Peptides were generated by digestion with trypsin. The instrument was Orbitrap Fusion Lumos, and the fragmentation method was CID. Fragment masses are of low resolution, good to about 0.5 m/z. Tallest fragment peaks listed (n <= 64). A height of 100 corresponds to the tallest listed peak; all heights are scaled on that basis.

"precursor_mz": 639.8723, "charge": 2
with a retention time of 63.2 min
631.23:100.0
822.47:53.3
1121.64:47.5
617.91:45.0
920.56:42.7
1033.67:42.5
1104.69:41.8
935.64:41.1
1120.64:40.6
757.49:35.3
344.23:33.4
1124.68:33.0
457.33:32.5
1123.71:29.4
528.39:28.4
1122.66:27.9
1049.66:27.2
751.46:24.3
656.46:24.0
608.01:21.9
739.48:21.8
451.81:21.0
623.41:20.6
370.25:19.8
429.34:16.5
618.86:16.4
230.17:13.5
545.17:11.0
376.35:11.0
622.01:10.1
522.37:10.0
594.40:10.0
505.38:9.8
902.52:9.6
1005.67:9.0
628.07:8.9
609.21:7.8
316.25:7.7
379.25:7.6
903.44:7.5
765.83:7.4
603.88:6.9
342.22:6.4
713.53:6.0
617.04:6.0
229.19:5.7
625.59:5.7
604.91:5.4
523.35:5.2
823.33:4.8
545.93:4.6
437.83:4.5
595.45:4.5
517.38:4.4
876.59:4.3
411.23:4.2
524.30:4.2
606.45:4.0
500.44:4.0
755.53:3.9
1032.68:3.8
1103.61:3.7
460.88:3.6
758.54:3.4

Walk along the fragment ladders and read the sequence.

Charge 2+ and m/z 639.8723 put the neutral mass of the precursor at 1277.730 Da.

The y series is read from the C-terminus and starts from water plus a proton (19.018):
y(n) 522.37: +503.35 = a stretch that the mass alone does not identify
y(n) 623.41: +101.04 = T
y(n) 751.46: +128.05 = Q
y(n) 822.47: +71.01 = A
y(n) 935.64: +113.17 = L/I
Delta mass, final y ion to intact peptide (MH+): 343.10 = N with the terminal +229.16

From a start of one proton (1.007), the b ions read from the N-terminal end:
b1 344.23: +343.22 = N with the terminal +229.16
b2 457.33: +113.10 = L/I
b3 528.39: +71.06 = A
b4 656.46: +128.07 = Q
b5 757.49: +101.03 = T
b6 920.56: +163.07 = Y
b7 1033.67: +113.11 = L/I
b8 1104.69: +71.02 = A
Between the last b ion and the whole peptide (MH+ - H2O): 156.04 = R

Peptide matched to the spectrum: (tmt)-NLAQTYLAR, computed mass 1277.729 Da. The mass differences alone cannot distinguish L from I.

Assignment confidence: 99%
Explained peaks:
  229.19 y2-NH3
  316.25 a1
  342.22 y3-NH3
  344.23 b1
  376.35 y6++
  429.34 a2
  457.33 b2
  500.44 a3
  505.38 y4-NH3
  522.37 y4
  528.39 b3
  606.45 y5-NH3
  623.41 y5
  631.23 precursor-H2O++
  656.46 b4
  739.48 b5-H2O
  751.46 y6
  757.49 b5
  758.54 b5 isotope
  822.47 y7
  823.33 y7 isotope
  902.52 b6-H2O
  920.56 b6
  935.64 y8
  1005.67 a7
  1033.67 b7
  1104.69 b8